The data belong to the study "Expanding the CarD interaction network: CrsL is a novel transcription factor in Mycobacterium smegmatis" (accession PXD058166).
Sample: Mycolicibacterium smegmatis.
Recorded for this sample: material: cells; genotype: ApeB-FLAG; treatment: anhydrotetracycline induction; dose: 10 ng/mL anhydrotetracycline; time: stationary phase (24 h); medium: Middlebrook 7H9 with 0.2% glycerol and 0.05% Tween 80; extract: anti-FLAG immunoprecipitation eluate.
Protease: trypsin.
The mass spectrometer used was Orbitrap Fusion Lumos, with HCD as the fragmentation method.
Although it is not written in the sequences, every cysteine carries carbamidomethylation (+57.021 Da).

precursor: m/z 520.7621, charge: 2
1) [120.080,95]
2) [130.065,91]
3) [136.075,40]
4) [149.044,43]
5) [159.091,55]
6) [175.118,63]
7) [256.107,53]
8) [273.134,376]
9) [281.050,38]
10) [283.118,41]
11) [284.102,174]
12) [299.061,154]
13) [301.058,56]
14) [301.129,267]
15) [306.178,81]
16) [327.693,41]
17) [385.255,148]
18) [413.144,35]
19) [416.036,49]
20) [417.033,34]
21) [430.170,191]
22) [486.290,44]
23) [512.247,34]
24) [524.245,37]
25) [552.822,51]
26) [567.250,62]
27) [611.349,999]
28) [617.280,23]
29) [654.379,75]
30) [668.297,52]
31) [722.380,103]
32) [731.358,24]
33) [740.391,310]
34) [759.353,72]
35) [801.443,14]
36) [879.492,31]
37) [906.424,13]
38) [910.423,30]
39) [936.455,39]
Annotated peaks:
175.12 y_1 +R
385.26 y_3 +PL
611.35 y_5 +PE
306.18 y_5++
740.39 y_6 +E
301.13 b_2 +NW
430.17 b_3 +E
722.38 y_6-H2O
283.12 b_2-H2O
284.10 b_2-NH3
413.14 b_3-NH3
273.13 a_2
512.25 precursor-NH3++
159.09 immonium W
Putative IDs:
1. NWEPEPLR: 0.95
Monoisotopic mass: 1039.5087 Da; Error: +0.9 ppm; Intensity explained: 70%; Cleavages seen: 4 of 7; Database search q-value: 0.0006; Residues whose order the peaks leave open: N1-W2, P4-E5, P6-L7
Probably co-isolated: CRVNSAAFPAPIEK/3 at m/z 520.60, with y_4 486.29, b_5 617.28, y_6 654.38, b_7 759.35, y_7 801.44, b_8 906.42